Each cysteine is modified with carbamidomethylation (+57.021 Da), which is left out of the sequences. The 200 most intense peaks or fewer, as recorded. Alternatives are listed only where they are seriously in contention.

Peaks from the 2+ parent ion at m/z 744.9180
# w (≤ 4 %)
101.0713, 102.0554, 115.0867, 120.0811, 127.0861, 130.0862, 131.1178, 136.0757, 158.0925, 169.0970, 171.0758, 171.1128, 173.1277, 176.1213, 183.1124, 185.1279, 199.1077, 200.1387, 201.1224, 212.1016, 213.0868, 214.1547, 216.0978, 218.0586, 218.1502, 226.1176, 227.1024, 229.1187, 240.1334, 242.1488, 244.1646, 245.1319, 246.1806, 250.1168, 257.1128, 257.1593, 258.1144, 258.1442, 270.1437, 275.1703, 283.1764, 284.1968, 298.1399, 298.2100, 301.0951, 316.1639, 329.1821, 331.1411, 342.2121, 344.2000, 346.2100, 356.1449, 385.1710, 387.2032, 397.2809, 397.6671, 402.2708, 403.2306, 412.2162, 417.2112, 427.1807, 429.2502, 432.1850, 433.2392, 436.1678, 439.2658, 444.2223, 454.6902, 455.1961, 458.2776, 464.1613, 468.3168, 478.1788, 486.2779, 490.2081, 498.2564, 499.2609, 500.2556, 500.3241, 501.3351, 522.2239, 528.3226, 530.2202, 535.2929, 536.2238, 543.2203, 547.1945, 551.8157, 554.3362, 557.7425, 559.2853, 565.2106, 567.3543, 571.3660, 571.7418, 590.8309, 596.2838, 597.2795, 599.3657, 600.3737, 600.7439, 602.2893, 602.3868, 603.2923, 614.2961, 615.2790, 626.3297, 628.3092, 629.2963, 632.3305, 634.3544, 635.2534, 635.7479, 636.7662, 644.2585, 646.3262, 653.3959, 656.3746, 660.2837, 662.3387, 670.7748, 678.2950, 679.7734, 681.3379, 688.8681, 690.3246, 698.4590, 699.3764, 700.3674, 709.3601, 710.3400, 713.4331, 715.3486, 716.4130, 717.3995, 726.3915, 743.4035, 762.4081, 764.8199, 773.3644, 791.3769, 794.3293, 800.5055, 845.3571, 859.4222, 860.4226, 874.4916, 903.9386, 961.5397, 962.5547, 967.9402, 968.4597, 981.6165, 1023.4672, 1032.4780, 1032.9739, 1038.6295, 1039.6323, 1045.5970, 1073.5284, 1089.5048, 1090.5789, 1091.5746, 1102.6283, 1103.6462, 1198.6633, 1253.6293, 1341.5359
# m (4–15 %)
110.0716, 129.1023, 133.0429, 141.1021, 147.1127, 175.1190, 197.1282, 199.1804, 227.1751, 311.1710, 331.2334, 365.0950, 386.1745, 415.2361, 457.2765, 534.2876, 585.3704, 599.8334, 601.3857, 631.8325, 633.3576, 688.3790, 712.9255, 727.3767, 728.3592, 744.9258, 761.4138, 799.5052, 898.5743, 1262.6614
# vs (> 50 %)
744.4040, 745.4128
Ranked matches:
1. ILCGM(ox)VTIKPNVK	near certain
PTMs: oxidation on M5
Calculated mass: 1487.8204 Da
Precursor error: +0.7 ppm
Bonds covered: 11 of 12
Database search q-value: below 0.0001
Protein match: Flavin-containing monooxygenase 3 (Fmo3, P97501)
Protein positions: 292-304
Protein's organism: Mus musculus
Order taken from the database: P10-N11
What each peak is:
mz,ion
129.10,y1-H2O
130.09,y1-NH3
133.04,imm. C(cam)
147.11,y1
199.18,a2
227.18,b2
246.18,y2
311.17,int. PNV
331.14,int. LCG
342.21,y3-H2O
365.10,int. CGM(ox)
387.20,b3
439.27,y4-H2O
444.22,b4
457.28,y4
458.28,y4 13C
464.16,int. CGM(ox)V
478.18,int. LCGM(ox)
551.82,y10^2
585.37,y5
599.83,y11-CH4SO^2
626.33,b6-CH4SO
631.83,y11^2
632.33,y11^2 13C
656.37,y12-CH4SO^2
662.34,a6
688.38,y12^2
690.32,b6
698.46,y6
727.38,b7-CH4SO
773.36,b7-H2O
791.38,b7
799.51,y7
800.51,y7 13C
898.57,y8
1038.63,y10-CH4SO
1039.63,y10-CH4SO 13C
1045.60,y9
1102.63,y10
1198.66,y11-CH4SO
1262.66,y11

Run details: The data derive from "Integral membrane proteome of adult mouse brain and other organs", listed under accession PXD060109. Sample species: Mus musculus. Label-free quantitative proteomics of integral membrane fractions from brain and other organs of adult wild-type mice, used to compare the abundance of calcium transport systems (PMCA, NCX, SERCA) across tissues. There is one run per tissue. Conditions of this sample: genotype: wild type; material: lung; extract: integral membrane fraction (carbonate-extracted); time: adult. Enzyme: trypsin.